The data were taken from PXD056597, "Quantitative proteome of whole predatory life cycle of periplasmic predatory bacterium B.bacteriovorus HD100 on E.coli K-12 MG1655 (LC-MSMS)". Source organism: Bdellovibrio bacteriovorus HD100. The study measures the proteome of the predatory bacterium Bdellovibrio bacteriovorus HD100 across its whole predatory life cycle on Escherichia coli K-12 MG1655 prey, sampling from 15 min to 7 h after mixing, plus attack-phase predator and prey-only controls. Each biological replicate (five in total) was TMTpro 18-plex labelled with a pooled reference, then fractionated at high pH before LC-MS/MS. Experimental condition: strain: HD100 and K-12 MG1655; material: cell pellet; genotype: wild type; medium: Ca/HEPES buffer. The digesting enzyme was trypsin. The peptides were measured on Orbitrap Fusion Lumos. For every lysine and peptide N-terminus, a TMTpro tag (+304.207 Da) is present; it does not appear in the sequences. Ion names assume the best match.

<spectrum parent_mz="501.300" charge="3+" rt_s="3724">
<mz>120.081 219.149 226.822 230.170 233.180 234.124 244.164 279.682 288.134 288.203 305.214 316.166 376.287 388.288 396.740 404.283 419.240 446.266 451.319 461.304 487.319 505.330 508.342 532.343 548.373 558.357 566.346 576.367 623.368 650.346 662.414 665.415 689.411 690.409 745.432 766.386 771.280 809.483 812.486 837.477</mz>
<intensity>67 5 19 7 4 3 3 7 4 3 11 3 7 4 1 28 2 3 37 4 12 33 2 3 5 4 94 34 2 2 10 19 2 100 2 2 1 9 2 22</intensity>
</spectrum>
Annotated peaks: 451.32 y1 +K, 566.35 y2 +D, 665.42 y3 +V, 812.49 y4 +F, 404.28 b1 +V, 505.33 b2 +T, 576.37 b3 +A, 690.41 b4 +N, 837.48 b5 +F, 487.32 b2-H2O, 558.36 b3-H2O, 376.29 a1, 548.37 a3, 662.41 a4, 809.48 a5, 120.08 immonium F, 305.21 tag ion
Candidates, best first:
1. VTANFVDK, high, 99%
Modified residues: only the fixed ones
Calculated mass: 1500.8797 Da
Matched intensity: 85%
Bonds covered: 7 of 7
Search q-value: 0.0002
Protein: AMP nucleosidase (amn, Q6MNL5)
Location: 225-232
Organism: Bdellovibrio bacteriovorus
Measured neutral mass: 1500.878 Da